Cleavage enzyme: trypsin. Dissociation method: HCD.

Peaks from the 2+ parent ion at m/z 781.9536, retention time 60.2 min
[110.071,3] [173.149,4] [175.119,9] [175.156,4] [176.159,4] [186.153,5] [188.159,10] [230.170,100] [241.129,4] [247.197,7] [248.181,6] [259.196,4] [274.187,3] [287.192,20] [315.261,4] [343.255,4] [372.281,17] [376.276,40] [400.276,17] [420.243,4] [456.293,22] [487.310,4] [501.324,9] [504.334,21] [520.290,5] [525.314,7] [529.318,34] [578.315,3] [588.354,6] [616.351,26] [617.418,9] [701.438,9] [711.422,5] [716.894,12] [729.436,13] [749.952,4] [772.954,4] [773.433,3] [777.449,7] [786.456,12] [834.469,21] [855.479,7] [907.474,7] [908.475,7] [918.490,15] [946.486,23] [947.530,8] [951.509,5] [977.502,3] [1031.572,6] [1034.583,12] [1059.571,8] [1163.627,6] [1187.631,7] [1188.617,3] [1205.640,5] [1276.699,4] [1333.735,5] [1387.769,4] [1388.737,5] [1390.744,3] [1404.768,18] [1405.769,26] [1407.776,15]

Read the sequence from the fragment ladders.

The neutral mass of the precursor (m/z 781.9536, 2+) is 1561.893 Da.

Starting from water plus a proton (19.018), the y series reads from the C-terminus:
y1 376.276: +357.258 = K(+229.16)
y2 504.334: +128.058 = Q
y3 617.418: +113.084 = L/I
y4 777.449: +160.031 = C(+57.02)
y5 834.469: +57.020 = G
y7 1034.583: +200.114 = possibly L/I + S, or T + V
y8 1163.627: +129.044 = E
From the end of the y ladder to the whole peptide (MH+): 399.27 = possibly A + V, or G + L/I, after taking off the terminal +229.16

Reading the b ions from the N-terminus, with a proton (1.007) as the start:
b1 287.192: +286.185 = G with the terminal +229.16
b2 400.276: +113.084 = L/I
b3 529.318: +129.042 = E
b4 616.351: +87.033 = S
b5 729.436: +113.085 = L/I
b6 786.456: +57.020 = G
b7 946.486: +160.030 = C(+57.02)
b8 1059.571: +113.085 = L/I
b9 1187.631: +128.060 = Q
The gap from the last b ion to the whole peptide (MH+, less water) is 357.26, which corresponds to K(+229.16)

The peptide that matches is [+229.1629]-GLESLGC[+57.0215]IQK[+229.1629], with a calculated mass of 1561.890 Da. The masses do not tell L from I, so that choice is not read from the ladders.

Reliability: 99%
Fragment assignments:
ion	m/z
intact tag	230.170
y1	376.276
b3	529.318
b4	616.351
b7	946.486
y2	504.334
y5	834.469
b1	287.192
a2	372.281
b2	400.276
a7	918.490
b5	729.436
b6	786.456
y7	1034.583
a5	701.438
a3	501.324
y3	617.418
b8	1059.571
b9	1187.631
y4	777.449
a8	1031.572
a4	588.354
y8	1163.627
b5-18	711.422
parent-18^2+	772.954
a1	259.196
y2-17	487.310
parent-17^2+	773.433